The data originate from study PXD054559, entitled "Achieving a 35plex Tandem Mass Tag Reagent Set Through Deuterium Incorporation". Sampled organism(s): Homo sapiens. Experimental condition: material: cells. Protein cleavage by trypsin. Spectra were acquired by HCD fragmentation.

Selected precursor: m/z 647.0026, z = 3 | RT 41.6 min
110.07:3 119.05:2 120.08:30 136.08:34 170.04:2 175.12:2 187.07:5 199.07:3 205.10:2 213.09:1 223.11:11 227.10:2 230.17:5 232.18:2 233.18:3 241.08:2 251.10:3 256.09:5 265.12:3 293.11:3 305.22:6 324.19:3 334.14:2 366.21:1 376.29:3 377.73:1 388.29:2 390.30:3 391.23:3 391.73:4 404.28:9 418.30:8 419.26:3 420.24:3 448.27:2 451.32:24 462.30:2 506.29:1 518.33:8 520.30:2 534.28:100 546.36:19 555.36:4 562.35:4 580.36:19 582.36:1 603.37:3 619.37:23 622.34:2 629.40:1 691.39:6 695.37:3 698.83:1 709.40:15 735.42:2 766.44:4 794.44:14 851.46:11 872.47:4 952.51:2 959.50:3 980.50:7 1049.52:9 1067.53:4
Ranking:
#1 (tmtpro)-VNEFGESYEEK(tmtpro) [0.99]
Formula: C74[13C]14H133N15[15N]4O29
Error: -0.4 ppm
Matched intensity: 56%
Bond coverage: 9 of 10
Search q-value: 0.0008
Taxon: Homo sapiens
Measured neutral mass: 1937.986 Da
Assignments: {"y1": 451.32, "y2": 580.36, "y3": 709.40, "y4": 872.47, "y5": 959.50, "b1": 404.28, "b2": 518.33, "b4": 794.44, "b5": 851.46, "b6": 980.50, "b7": 1067.53, "y2-18": 562.35, "y3-18": 691.39, "b7-18": 1049.52, "a1": 376.29, "a3": 619.37, "a4": 766.44, "a6": 952.51, "int. GE": 187.07, "int. FG": 205.10, "int. SY-28": 223.11, "int. SY": 251.10, "int. YE-28": 265.12, "int. YE": 293.11, "int. EFG": 334.14, "F immonium": 120.08, "Y immonium": 136.08, "tag ion": 305.22}